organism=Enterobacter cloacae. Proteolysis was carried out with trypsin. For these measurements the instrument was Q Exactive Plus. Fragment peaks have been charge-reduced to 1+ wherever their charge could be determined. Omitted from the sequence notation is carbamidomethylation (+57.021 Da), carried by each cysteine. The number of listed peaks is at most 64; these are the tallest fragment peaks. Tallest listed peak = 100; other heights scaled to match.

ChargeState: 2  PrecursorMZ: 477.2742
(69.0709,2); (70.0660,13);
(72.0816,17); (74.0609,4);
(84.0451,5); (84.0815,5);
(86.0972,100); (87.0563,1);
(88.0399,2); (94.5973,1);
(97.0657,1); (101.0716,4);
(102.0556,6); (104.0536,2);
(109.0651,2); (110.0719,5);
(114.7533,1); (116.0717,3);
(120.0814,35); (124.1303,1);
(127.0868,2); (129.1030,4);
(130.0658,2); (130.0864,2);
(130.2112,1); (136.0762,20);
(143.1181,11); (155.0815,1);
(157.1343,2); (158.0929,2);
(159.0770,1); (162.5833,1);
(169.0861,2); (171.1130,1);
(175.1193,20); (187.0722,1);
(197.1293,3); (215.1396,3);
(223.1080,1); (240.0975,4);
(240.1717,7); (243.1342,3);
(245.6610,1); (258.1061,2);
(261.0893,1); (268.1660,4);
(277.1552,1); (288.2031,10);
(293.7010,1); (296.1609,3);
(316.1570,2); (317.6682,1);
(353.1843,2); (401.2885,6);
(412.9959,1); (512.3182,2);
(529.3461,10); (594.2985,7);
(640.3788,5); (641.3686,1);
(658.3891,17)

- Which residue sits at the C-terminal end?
  R, that is, arginine.

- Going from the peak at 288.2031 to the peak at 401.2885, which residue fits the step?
  The gap amounts to 113.0854; the matching residue is leucine or isoleucine (L/I) at residue mass 113.0841.

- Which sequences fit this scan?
    [Gln->pyro-Glu]-QAIEQLIR | very strong, 99%

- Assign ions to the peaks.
  84.05 → a1
86.10 → imm(L/I)
101.07 → imm(Q)
102.06 → imm(E)
155.08 → a2
158.09 → y1-NH3
175.12 → y1
215.14 → internal-IE-CO
243.13 → internal-IE
268.17 → a3
288.20 → y2
296.16 → b3
401.29 → y3
512.32 → y4-NH3
529.35 → y4
640.38 → y5-H2O
641.37 → y5-NH3
658.39 → y5

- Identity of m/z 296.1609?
  Identity of m/z 296.1609: b3 - the first 3 residues (QAI), charge 1+.

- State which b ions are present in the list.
  b3.

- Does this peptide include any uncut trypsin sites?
  There are none.